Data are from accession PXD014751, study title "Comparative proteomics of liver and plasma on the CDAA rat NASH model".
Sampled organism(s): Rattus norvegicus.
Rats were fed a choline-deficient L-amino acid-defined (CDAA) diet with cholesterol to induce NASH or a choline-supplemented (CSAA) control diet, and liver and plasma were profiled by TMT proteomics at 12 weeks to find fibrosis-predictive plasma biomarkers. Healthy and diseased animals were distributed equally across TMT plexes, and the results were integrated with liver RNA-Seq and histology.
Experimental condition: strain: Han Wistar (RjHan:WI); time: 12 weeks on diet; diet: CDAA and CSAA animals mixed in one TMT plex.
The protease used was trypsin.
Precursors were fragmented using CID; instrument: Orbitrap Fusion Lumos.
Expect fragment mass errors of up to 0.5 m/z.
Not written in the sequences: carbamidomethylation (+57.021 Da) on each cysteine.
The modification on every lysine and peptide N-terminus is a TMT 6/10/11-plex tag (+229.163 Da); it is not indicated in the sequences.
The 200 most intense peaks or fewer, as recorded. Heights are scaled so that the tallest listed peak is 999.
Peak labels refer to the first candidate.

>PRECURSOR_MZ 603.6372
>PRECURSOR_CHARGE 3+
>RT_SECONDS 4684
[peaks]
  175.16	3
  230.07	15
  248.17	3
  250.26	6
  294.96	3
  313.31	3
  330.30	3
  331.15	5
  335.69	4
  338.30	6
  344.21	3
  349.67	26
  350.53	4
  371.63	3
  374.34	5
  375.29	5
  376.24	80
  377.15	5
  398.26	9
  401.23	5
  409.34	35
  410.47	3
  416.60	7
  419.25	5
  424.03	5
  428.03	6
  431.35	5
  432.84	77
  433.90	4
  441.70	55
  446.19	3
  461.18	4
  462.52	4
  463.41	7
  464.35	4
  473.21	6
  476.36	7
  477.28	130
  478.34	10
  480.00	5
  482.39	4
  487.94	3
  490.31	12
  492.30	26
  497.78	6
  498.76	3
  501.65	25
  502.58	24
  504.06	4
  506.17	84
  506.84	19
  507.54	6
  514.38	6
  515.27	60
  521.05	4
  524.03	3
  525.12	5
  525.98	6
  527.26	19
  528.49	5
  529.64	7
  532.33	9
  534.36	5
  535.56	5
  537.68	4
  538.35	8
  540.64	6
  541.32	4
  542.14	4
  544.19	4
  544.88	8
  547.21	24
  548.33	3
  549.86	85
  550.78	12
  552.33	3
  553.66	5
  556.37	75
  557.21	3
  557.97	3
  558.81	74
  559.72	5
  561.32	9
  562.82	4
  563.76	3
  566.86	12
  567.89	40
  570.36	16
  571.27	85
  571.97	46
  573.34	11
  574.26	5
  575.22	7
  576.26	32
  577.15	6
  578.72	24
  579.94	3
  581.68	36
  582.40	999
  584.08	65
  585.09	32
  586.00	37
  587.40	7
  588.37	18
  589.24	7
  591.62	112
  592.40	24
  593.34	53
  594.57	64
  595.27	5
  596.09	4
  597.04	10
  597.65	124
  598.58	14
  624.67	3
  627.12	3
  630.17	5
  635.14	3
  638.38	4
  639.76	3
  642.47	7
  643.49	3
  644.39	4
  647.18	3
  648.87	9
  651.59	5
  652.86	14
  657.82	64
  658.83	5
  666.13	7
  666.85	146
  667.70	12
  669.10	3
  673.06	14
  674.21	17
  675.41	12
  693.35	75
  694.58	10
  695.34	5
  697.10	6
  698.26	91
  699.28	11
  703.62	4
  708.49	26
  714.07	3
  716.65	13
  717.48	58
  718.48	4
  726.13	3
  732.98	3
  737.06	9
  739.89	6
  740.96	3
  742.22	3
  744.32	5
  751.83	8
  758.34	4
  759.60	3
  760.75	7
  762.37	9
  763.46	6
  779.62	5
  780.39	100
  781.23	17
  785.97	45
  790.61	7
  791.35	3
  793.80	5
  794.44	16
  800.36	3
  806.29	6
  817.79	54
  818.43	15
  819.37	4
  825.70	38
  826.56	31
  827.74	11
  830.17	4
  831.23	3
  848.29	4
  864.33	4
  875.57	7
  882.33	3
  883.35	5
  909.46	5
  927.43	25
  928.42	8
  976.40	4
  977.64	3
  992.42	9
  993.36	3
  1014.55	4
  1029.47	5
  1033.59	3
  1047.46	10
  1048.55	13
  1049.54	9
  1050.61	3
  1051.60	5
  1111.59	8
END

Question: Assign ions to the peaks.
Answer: 376.24 = y1, 477.28 = y2, 693.35 = y4, 780.39 = y5, 927.43 = y6, 698.26 = b4, 349.67 = b4^2, 441.70 = b6^2, 515.27 = b7^2, 558.81 = b8^2, 666.85 = b10^2, 717.48 = b11^2, 547.21 = y8-18^2, 506.17 = b7-18^2, 549.86 = b8-18^2, 593.34 = b9-18^2, 657.82 = b10-18^2, 597.65 = p-18^3, 377.15 = y1 iso1, 478.34 = y2 iso1, 699.28 = b4 iso1, 781.23 = y5 iso1, 928.42 = y6 iso1

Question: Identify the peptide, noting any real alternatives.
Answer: CHGNPSFSSETK [0.99]

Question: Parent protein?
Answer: Murinoglobulin-1 (Mug1, Q03626), residues 269 to 280 (shared; other genes: 1).

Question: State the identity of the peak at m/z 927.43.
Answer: Peak m/z 927.43 -> y6: the last 6 residues (FSSETK), charge 1+.